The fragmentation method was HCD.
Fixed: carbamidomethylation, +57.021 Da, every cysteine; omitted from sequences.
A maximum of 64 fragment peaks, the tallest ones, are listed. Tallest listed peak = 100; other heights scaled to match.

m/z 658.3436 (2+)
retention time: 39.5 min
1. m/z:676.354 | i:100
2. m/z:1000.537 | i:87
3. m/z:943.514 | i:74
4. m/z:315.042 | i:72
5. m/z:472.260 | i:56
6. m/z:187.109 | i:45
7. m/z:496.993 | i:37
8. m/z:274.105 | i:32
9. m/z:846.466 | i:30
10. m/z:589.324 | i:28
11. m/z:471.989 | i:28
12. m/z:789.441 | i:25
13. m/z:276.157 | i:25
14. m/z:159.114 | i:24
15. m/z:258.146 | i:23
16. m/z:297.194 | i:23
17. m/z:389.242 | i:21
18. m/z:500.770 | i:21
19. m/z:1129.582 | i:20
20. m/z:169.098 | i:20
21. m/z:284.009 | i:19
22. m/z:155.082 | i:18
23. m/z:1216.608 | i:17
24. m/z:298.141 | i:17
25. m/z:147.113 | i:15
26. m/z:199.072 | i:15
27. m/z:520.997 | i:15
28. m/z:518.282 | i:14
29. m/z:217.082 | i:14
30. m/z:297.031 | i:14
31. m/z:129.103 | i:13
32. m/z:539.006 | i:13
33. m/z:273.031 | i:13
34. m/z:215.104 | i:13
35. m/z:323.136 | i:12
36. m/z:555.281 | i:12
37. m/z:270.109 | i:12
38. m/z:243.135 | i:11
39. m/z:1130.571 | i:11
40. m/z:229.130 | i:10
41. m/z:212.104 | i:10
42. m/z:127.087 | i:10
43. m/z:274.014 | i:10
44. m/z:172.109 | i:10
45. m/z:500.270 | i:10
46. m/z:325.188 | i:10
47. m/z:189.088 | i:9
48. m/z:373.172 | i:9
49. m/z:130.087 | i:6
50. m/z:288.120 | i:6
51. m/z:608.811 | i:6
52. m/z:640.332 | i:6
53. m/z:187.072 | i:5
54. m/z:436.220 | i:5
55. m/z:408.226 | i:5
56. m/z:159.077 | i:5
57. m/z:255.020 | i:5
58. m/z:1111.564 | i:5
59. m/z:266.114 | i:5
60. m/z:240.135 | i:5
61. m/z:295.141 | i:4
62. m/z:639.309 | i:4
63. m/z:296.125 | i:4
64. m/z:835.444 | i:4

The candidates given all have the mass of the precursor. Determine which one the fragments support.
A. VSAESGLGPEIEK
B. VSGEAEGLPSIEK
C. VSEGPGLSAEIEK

C fits best. Per candidate, the matched b and y ions number 9 for A, 10 for B and 18 for C.

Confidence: 99%
Matched peaks: 127.087 internal-GP-CO, 129.103 y1-H2O+, 130.087 y1-NH3+, 147.113 y1+, 155.082 internal-GP, 159.077 internal-SA, 159.114 a2+, 169.098 b2-H2O+, 187.072 internal-EG, 187.109 b2+, 189.088 internal-SE-CO, 199.072 internal-SE-H2O, 212.104 internal-GPG, 217.082 internal-SE, 243.135 internal-EI, 258.146 y2-H2O+, 270.109 internal-SAE-H2O, 274.105 internal-SEG, 276.157 y2+, 288.120 internal-SAE, 298.141 b3-H2O+, 325.188 internal-GPGL, 373.172 b4+, 389.242 y3+, 472.260 y9++, 500.270 y4-H2O+, 500.770 y10++, 518.282 y4+, 555.281 internal-PGLSAE, 589.324 y5+, 608.811 y12++, 640.332 b7+, 676.354 y6+, 789.441 y7+, 846.466 y8+, 943.514 y9+, 1000.537 y10+, 1111.564 y11-H2O+, 1129.582 y11+, 1216.608 y12+